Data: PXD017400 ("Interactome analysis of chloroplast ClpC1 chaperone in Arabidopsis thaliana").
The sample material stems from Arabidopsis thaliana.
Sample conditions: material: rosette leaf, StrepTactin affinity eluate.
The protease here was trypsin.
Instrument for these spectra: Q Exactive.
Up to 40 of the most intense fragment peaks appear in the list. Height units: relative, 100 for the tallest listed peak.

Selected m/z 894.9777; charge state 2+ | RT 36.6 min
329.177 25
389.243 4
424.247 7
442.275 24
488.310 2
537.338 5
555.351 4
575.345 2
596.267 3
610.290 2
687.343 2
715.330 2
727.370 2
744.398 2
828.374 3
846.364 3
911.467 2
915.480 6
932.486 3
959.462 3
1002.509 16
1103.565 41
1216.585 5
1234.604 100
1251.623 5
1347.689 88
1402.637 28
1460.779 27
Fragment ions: 1234.604 y12+ | 1347.689 y13+ | 1103.565 y11+ | 1460.779 y14+ | 329.177 b3+ | 442.275 b4+ | 1002.509 y10+ | 424.247 b4-H2O+ | 915.480 y9+ | 1216.585 y12-H2O+ | 537.338 b5-H2O+ | 389.243 y3+ | 555.351 b5+ | 488.310 y4+ | 575.345 y5+
Potential peptides:
1. NTLLIMTSN[Ammonia-loss]VGSSVIEK 0.70
2. something else 0.30
Measured neutral mass: 1787.941 Da